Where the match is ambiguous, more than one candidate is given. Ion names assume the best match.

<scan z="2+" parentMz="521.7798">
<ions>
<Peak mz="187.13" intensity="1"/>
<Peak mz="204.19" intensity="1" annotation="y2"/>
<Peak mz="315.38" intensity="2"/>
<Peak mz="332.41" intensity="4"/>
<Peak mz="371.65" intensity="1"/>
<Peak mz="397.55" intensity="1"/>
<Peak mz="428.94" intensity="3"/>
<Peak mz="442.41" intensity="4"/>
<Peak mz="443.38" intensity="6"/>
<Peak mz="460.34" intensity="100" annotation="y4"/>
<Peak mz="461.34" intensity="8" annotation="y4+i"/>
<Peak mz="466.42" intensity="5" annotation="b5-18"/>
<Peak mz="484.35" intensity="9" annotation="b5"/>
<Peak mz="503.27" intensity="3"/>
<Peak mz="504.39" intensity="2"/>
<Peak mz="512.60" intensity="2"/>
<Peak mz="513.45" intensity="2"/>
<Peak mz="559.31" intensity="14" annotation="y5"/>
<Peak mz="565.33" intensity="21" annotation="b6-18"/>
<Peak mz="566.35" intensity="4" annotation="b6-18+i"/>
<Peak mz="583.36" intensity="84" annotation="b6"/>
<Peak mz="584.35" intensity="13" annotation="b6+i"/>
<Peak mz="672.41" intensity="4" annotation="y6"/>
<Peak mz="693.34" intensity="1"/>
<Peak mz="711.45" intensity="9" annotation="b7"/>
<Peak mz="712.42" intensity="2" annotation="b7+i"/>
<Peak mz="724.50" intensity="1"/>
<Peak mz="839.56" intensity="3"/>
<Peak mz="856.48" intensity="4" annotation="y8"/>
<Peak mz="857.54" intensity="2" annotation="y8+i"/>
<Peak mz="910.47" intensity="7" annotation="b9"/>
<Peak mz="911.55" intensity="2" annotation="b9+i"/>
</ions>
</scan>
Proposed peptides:
* SVPSLVQQAN (confidence 0.99)
Calculated monoisotopic mass: 1041.5455 Da | Error: -0.4 ppm | Share of listed intensity explained: 88% | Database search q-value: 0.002 | Measured neutral mass: 1041.545 Da

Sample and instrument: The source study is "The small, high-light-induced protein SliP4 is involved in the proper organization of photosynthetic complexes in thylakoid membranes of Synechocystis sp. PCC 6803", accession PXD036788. Organism: Synechocystis sp. PCC 6803. Proteolytic enzyme: trypsin. MS used: LTQ Orbitrap Velos. Expect fragment mass errors of up to 0.5 m/z.